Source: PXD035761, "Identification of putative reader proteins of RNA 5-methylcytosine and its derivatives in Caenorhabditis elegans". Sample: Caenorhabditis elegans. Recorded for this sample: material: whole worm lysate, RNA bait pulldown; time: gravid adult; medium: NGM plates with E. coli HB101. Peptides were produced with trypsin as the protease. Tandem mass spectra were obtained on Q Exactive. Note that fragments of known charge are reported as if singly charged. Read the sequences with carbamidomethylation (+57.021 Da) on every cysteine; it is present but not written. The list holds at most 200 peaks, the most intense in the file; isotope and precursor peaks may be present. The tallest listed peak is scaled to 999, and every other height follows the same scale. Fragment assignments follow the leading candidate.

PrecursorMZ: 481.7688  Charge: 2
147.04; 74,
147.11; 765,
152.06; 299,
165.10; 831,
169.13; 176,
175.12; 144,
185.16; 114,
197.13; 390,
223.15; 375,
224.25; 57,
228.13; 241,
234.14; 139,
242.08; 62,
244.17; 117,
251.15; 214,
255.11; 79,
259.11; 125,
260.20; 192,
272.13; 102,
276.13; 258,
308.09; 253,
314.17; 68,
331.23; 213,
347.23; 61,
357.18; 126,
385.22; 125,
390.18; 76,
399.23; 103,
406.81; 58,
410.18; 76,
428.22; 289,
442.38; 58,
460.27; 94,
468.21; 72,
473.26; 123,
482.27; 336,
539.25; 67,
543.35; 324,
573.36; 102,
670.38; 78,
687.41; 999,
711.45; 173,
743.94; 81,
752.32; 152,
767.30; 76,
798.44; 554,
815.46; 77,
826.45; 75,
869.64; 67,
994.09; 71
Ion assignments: 687.41 -> y6+, 147.11 -> y1+, 798.44 -> y7-NH3+, 428.22 -> int. NLEA, 276.13 -> b2+, 331.23 -> y3+, 260.20 -> y2+, 357.18 -> int. NLE, 259.11 -> b2-NH3+, 473.26 -> precursor-NH3++, 399.23 -> y7-H2O++, 573.36 -> y5+, 460.27 -> y4+, 670.38 -> y6-NH3+, 815.46 -> y7+, 390.18 -> b3+
Peptide call: FQNLEALK
Estimated confidence: 0.99
Molecular formula: C44H71N11O13
Theoretical neutral mass: 961.5233 Da
Precursor mass error: -0.2 ppm
Explained intensity: 43%
Bond coverage: 7 of 7
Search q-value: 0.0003
From protein: RNA helicase (let-355, O01598)
Position in protein: 57-64
Observed mass: 961.523 Da
Order taken from the database: none